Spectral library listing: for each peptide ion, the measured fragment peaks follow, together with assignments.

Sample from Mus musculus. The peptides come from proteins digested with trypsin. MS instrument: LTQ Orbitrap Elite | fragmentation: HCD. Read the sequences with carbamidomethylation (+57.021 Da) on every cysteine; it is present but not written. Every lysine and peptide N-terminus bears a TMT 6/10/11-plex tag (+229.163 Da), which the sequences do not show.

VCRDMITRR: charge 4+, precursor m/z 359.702
104.05: 0.22 <immonium M>
112.09: 0.44 <immonium R-NH3>
115.09: 0.22
116.02: 0.10
116.07: 0.13
132.07: 0.10
133.04: 0.34 <immonium C(cam)>
136.08: 0.07
143.12: 0.11
145.12: 0.12
146.13: 0.07
151.13: 0.24
158.09: 0.14 <y1-NH3>
171.08: 0.08
175.12: 1.00 <y1>
217.14: 0.12
219.08: 0.10
230.17: 0.68 <cleaved tag>
241.13: 0.07
273.18: 0.08 <y4++>
276.17: 0.08
297.17: 0.07
300.11: 0.08
301.24: 0.27 <a1>
314.19: 0.10 <y2-NH3>
323.19: 0.07 <b3++>
329.24: 0.37 <b1>
338.70: 0.45 <y5++>
344.71: 0.22
346.27: 0.08
348.95: 0.06
372.24: 0.07
380.70: 0.75 <b4++>
389.25: 0.07
390.25: 0.10
396.21: 0.23 <y6++>
401.21: 0.10
402.22: 0.30
403.22: 0.09
415.14: 0.10
415.24: 0.59 <y3-NH3>
423.23: 0.07
426.89: 0.10
427.23: 0.15
427.56: 0.26
432.17: 0.08 <int(CRD)>
432.27: 0.12 <y3>
432.73: 0.11
446.23: 0.13 <b5++>
459.24: 0.09
459.75: 0.08
461.27: 0.08 <a2>
473.93: 0.10
489.27: 0.16 <b2>
506.30: 0.19
524.26: 0.06
524.76: 0.09
528.33: 0.20 <y4-NH3>
545.77: 0.23 <y8-NH3++>
546.27: 0.39
562.29: 0.10
635.31: 0.06
743.38: 0.08 <b4-NH3>
774.39: 0.07 <y6-NH3>
Chance of being right: 99%

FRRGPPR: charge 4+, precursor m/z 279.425
110.07: 0.21
112.09: 0.21 <immonium R-NH3>
115.09: 0.11
116.07: 0.06
120.08: 0.33 <immonium F>
132.07: 0.05
134.08: 0.05
140.08: 0.08
155.08: 0.07 <int(GP)>
158.09: 0.09 <y1-NH3>
175.12: 0.69 <y1>
211.15: 0.06
212.14: 0.04
213.12: 0.04
220.48: 0.05
221.15: 0.17
230.17: 0.16 <cleaved tag>
230.49: 0.09 <b3+++>
240.16: 0.27
249.49: 0.05 <b4+++>
252.83: 0.05
254.16: 0.07 <y2-H2O>
255.15: 0.23 <y2-NH3>
261.66: 0.05
261.91: 0.05
266.65: 0.09
267.17: 0.13 <b2++>
272.17: 1.00 <y2>
275.69: 0.05
281.84: 0.05 <b5+++>
291.68: 0.06 <y5++>
296.18: 0.05
313.85: 0.04
314.18: 0.06
319.52: 0.05
319.86: 0.08
320.19: 0.12
322.71: 0.21
324.21: 0.08
336.71: 0.20 <b3-NH3++>
338.73: 0.04
338.86: 0.13
339.53: 0.12
340.20: 0.14
344.21: 0.06
349.25: 0.06 <a1>
351.22: 0.57
352.19: 0.05
361.22: 0.15 <y6-NH3++>
365.22: 0.37 <b4-NH3++>
366.56: 0.15
369.22: 0.18 <y3>
377.24: 0.13 <b1>
394.27: 0.08
426.25: 0.25 <y4>
434.75: 0.32
470.27: 0.04
470.77: 0.06
471.27: 0.07
486.31: 0.04
500.27: 0.04
514.30: 0.09
533.34: 0.05 <b2>
565.32: 0.06 <y5-NH3>
Chance of being right: 99%

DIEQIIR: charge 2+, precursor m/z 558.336
101.07: 0.28 <immonium Q>
102.05: 0.14 <immonium E>
110.07: 0.30
112.09: 0.14 <immonium R-NH3>
115.09: 0.05
116.07: 0.12
120.08: 0.17
156.11: 0.05
158.09: 0.15 <y1-NH3>
173.15: 0.09
175.12: 0.99 <y1>
176.16: 0.06
186.15: 0.09
188.16: 0.21
197.13: 0.05
199.18: 0.07
201.12: 0.05
214.16: 0.09 <int(QI-CO)>
215.14: 0.06 <int(IE-CO)>
229.17: 0.05
230.17: 1.00 <cleaved tag>
240.10: 0.05 <int(EQ-H2O)>
242.15: 0.10 <int(QI)>
243.13: 0.06 <int(IE)>
247.20: 0.04
248.18: 0.35
258.11: 0.09 <int(EQ)>
271.18: 0.19 <y2-NH3>
273.21: 0.14
288.20: 0.11 <y2>
329.24: 0.04
345.20: 0.46 <b1>
371.19: 0.17 <int(IEQ)>
374.23: 0.05
376.27: 0.09
401.29: 0.09 <y3>
430.29: 0.16 <a2>
444.30: 0.07
457.30: 0.04
458.28: 0.35 <b2>
484.28: 0.07 <int(IEQI)>
529.35: 0.20 <y4>
543.32: 0.04
587.32: 0.76 <b3>
604.35: 0.19
639.87: 0.04
640.38: 0.04 <y5-H2O>
658.38: 0.12 <y5>
687.39: 0.21 <a4>
714.38: 0.08
715.38: 0.83 <b4>
771.47: 0.43 <y6>
783.46: 0.05
800.48: 0.08
828.47: 0.19 <b5>
869.49: 0.04
886.49: 0.12
941.53: 0.09
942.54: 0.06
943.52: 0.07
944.54: 0.05
957.53: 0.30
958.53: 0.53
961.54: 0.32
Chance of being right: 99%

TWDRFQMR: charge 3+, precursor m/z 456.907
101.07: 0.12 <immonium Q>
104.05: 0.26 <immonium M>
110.07: 0.24
112.09: 0.44 <immonium R-NH3>
113.07: 0.07
115.09: 0.23
116.07: 0.27
120.08: 0.72 <immonium F>
132.08: 0.08
144.07: 0.19
158.09: 0.31 <y1-NH3>
159.09: 0.87 <immonium W>
165.10: 0.08
167.08: 0.07
170.06: 0.08
175.12: 1.00 <y1>
188.16: 0.10
230.17: 0.90 <cleaved tag>
245.16: 0.33
248.18: 0.12
255.11: 0.12
260.14: 0.13
276.13: 0.11 <int(FQ)>
287.19: 0.08
289.13: 0.16 <y2-NH3>
303.22: 0.14 <a1>
306.16: 0.26 <y2>
331.22: 0.35 <b1>
360.69: 0.10 <y5-NH3++>
369.20: 0.39 <y5++>
394.72: 0.28 <b4++>
399.18: 0.08
400.28: 0.13
401.24: 0.08
417.19: 0.25 <y3-NH3>
426.71: 0.08 <y6++>
434.22: 0.41 <y3>
476.77: 0.13
489.30: 0.08 <a2>
502.73: 0.08
503.27: 0.11
514.32: 0.11
517.30: 0.15 <b2>
518.28: 0.21
519.75: 0.13 <y7++>
532.28: 0.12 <b6++>
545.29: 0.09
564.26: 0.08 <y4-NH3>
570.28: 0.09
581.29: 0.53 <y4>
584.30: 0.08
591.27: 0.11
597.79: 0.09
605.79: 0.20
606.30: 0.26
627.40: 0.07
631.33: 0.07
632.32: 0.38 <b3>
649.35: 0.22
720.36: 0.18 <y5-NH3>
757.48: 0.09
771.40: 0.12 <b4-NH3>
835.39: 0.38 <y6-NH3>
1021.47: 0.18 <y7-NH3>
Chance of being right: 99%